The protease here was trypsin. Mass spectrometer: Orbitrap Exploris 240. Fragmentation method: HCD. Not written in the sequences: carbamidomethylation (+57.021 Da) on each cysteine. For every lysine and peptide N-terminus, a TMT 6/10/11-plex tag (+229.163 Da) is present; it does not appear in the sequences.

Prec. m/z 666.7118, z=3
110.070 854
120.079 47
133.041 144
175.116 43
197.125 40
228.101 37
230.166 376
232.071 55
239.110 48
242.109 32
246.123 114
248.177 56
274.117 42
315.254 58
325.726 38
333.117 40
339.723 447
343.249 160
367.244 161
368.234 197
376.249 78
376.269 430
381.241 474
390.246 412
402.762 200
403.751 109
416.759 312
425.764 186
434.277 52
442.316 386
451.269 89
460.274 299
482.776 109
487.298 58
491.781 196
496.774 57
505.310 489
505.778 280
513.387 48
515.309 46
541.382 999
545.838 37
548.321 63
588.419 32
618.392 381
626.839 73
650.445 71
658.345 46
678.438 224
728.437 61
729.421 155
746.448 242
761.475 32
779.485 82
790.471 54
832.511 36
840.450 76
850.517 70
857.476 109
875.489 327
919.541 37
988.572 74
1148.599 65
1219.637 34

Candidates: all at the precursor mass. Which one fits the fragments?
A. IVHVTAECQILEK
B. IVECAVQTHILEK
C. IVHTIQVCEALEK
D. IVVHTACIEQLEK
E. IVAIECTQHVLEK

D; IVVHTACIEQLEK.

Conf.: confident
Peaks accounted for: 110.070 is H immonium | 133.041 is C(cam) immonium | 230.166 is whole tag | 232.071 is int. AC | 239.110 is int. HT | 246.123 is int. CI-CO | 274.117 is int. CI | 315.254 is a1 | 333.117 is int. TAC | 339.723 is b4++ | 343.249 is b1 | 376.269 is y1 | 381.241 is b5-H2O++ | 390.246 is b5++ | 416.759 is b6-H2O++ | 425.764 is b6++ | 442.316 is b2 | 487.298 is y2-H2O | 496.774 is b7-H2O++ | 505.310 is y2 | 505.778 is b7++ | 513.387 is a3 | 541.382 is b3 | 618.392 is y3 | 626.839 is b9++ | 650.445 is a4 | 678.438 is b4 | 728.437 is y4-H2O | 729.421 is y4-NH3 | 746.448 is y4 | 761.475 is b5-H2O | 779.485 is b5 | 832.511 is b6-H2O | 850.517 is b6 | 857.476 is y5-H2O | 875.489 is y5 | 988.572 is y6 | 1148.599 is y7 | 1219.637 is y8